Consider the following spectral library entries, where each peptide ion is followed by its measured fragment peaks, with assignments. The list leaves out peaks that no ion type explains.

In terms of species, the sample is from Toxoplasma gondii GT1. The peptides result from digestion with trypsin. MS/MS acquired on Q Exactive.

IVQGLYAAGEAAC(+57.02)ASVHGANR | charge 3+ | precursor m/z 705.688
175.119, 38 (y_1+);
185.165, 76 (a_2+);
213.160, 39 (b_2+);
258.108, 26 (int. AGE);
285.156, 18 (int. VQG);
289.161, 15 (y_2+);
299.172, 46 (int. QGL);
329.145, 17 (int. AAGE);
334.176, 22 (int. GLY);
341.219, 18 (b_3+);
348.192, 99 (int. LYA);
398.240, 28 (b_4+);
405.215, 13 (int. GLYA);
417.217, 80 (y_4+);
486.227, 15 (y_9++);
521.750, 22 (y_10++);
554.280, 80 (y_5+);
557.264, 26 (y_11++);
650.294, 37 (y_13++);
685.815, 33 (y_14++);
721.333, 41 (y_15++);
740.379, 68 (y_7+);
793.409, 15 (y_8-H2O+);
802.865, 26 (y_16++);
803.361, 36 (y_16++ M+1);
811.422, 59 (y_8+);
887.920, 17 (y_18++);
943.442, 17 (y_19-NH3++);
971.448, 100 (y_9+);
1042.483, 83 (y_10+);
1113.520, 69 (y_11+);
1242.564, 16 (y_12+);
1299.590, 70 (y_13+);
1370.630, 46 (y_14+);
1441.662, 21 (y_15+)
Confidence: very strong

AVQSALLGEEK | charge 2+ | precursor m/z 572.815
84.045, 34 (imm. E-H2O);
84.081, 35 (imm. K-NH3);
86.097, 100 (imm. L/I);
101.071, 49 (imm. Q);
102.055, 12 (imm. E);
129.102, 47 (y_1-H2O+);
130.086, 11 (y_1-NH3+);
143.118, 71 (a_2+);
147.113, 19 (y_1+);
171.113, 26 (b_2+);
258.143, 11 (y_2-H2O+);
276.154, 9 (y_2+);
299.168, 7 (b_3+);
462.219, 39 (y_4+);
478.756, 32 (y_9-H2O++);
479.251, 9 (y_9-NH3++);
575.305, 26 (y_5+);
688.388, 19 (y_6+);
846.459, 36 (y_8+);
957.491, 18 (y_9-NH3+);
974.515, 18 (y_9+)
Confidence: very strong